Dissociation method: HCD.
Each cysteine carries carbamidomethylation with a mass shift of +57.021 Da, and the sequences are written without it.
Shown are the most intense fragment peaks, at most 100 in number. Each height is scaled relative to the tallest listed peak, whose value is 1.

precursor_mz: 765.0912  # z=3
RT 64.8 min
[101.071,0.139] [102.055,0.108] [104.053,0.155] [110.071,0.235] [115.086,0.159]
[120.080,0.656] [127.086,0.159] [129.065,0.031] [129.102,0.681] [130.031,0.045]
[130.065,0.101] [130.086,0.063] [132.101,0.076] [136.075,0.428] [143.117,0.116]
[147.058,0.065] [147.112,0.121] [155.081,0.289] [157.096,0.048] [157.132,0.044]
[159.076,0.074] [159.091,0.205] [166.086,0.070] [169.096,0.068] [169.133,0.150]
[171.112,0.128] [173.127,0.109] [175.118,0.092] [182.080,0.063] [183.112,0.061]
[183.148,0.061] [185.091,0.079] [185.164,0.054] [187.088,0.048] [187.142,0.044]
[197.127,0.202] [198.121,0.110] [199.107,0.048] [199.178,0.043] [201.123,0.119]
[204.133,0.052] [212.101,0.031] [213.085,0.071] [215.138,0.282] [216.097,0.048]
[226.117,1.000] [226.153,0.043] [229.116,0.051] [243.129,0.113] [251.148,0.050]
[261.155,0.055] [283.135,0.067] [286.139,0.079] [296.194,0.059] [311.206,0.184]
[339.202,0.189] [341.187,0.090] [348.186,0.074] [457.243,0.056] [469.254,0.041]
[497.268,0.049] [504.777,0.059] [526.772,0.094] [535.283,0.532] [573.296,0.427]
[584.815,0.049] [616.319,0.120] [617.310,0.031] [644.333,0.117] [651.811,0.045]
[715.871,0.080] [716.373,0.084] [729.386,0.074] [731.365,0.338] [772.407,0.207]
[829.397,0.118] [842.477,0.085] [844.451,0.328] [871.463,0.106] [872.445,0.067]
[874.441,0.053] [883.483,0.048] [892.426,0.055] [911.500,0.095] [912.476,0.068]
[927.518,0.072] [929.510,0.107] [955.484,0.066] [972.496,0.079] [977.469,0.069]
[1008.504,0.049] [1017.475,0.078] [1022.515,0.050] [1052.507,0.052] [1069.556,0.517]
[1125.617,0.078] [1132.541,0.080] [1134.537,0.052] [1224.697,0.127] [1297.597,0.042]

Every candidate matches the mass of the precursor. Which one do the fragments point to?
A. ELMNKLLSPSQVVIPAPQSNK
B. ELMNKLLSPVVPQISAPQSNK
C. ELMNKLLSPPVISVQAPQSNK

Answer: B (ELMNKLLSPVVPQISAPQSNK). In terms of matched b and y ions, the counts are 10 for A, 17 for B and 12 for C.

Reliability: confident
Labelled peaks:
101.071: imm Q
102.055: a1
104.053: imm M
129.102: y1-18
130.086: y1-17
147.112: y1
166.086: y3-17^2
215.138: a2
243.129: b2
261.155: y2
296.194: internal PVV
339.202: internal PQI
348.186: y3
497.268: internal PQISA
504.777: b9-18^2
526.772: y10-17^2
535.283: y10^2
573.296: y5
584.815: y11^2
644.333: y6
729.386: b6
731.365: y7
842.477: b7
844.451: y8
911.500: b8-18
912.476: b8-17
929.510: b8
955.484: y9-17
972.496: y9
1069.556: y10
1125.617: b10
1224.697: b11